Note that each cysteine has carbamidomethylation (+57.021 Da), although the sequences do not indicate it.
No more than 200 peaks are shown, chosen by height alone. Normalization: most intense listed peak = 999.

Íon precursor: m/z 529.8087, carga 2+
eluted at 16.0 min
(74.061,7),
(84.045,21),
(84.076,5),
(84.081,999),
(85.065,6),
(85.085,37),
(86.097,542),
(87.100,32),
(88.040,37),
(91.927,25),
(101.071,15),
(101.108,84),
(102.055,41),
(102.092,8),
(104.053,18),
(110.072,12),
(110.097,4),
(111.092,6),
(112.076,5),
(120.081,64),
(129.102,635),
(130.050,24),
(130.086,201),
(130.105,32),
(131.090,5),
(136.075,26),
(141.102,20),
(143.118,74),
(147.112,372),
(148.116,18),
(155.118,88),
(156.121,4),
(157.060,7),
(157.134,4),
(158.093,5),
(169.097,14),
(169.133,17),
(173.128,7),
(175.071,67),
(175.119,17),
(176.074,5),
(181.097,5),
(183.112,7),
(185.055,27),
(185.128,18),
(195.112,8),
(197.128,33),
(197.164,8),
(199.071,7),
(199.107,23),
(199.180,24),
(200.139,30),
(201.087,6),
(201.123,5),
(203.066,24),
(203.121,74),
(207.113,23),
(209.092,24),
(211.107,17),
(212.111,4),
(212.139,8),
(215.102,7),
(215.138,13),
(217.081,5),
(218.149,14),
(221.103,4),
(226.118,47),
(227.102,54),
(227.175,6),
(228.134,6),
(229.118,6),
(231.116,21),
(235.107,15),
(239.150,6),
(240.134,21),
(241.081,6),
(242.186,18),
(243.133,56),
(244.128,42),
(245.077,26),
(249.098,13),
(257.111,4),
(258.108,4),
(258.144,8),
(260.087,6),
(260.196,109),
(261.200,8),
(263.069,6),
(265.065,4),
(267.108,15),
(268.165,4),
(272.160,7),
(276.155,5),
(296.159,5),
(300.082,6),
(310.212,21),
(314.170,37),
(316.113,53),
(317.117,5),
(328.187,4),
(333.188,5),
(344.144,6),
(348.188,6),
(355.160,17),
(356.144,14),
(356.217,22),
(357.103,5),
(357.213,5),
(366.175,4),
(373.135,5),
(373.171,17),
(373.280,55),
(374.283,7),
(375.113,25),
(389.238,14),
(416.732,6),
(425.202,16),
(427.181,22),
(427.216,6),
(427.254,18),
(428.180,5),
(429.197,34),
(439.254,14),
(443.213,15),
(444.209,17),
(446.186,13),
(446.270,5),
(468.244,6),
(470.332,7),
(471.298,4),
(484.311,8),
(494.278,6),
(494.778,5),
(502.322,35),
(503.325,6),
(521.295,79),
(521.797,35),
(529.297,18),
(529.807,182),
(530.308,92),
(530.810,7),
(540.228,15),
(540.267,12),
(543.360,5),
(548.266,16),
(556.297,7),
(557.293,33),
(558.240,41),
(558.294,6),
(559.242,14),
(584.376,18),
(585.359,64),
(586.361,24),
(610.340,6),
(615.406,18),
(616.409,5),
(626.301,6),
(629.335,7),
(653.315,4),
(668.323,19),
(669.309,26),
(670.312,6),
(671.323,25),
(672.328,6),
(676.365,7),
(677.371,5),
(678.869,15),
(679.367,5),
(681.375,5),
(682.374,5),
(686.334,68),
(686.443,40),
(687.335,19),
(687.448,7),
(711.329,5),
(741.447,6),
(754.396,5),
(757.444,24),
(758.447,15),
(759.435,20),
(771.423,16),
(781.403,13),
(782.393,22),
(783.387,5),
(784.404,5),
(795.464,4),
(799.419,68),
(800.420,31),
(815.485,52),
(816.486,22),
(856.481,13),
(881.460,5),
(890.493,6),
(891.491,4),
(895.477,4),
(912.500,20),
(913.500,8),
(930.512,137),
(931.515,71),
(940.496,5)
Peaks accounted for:
147.112  y1
260.196  y2
373.280  y3
502.322  y4
615.406  y5
930.512  y8
258.144  b2
444.209  b4
557.293  b5
686.334  b6
799.419  b7
912.500  b8
129.102  y1-H2O
130.086  y1-NH3
242.186  y2-H2O
484.311  y4-H2O
240.134  b2-H2O
427.181  b4-NH3
540.267  b5-NH3
668.323  b6-H2O
669.309  b6-NH3
781.403  b7-H2O
782.393  b7-NH3
895.477  b8-NH3
101.108  a1
529.297  a5
771.423  a7
521.295  parent-NH3++
529.807  parent++
316.113  EEG internal
356.217  LEL internal
429.197  EEGL internal
84.045  Imm-E-H2O
84.081  Imm-K-NH3
86.097  Imm-L/I
102.055  Imm-E
85.085  Imm-K-NH3 iso1
87.100  Imm-L/I iso1
130.105  y1-H2O iso1
131.090  y1-NH3 iso1
148.116  y1 iso1
261.200  y2 iso1
317.117  EEG internal iso1
374.283  y3 iso1
428.180  b4-NH3 iso1
503.325  y4 iso1
521.797  parent-NH3++ iso1
530.308  parent++ iso1
530.810  parent++ iso2
558.294  b5 iso1
616.409  y5 iso1
670.312  b6-NH3 iso1
687.335  b6 iso1
800.420  b7 iso1
913.500  b8 iso1
931.515  y8 iso1
Call: KEEGLELLK (prob. 99%)
PTMs: none | Calculated monoisotopic mass: 1057.6019 Da | Precursor error: +0.9 ppm | Intensity explained: 67% | Bond coverage: 7 of 8 | Protein match: Phospho-2-dehydro-3-deoxyheptonate aldolase (aroF, F4LTX3) | Species: Tepidanaerobacter acetatoxydans

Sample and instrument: The protease used was trypsin. Instrument used: Q Exactive. Fragmentation used: HCD.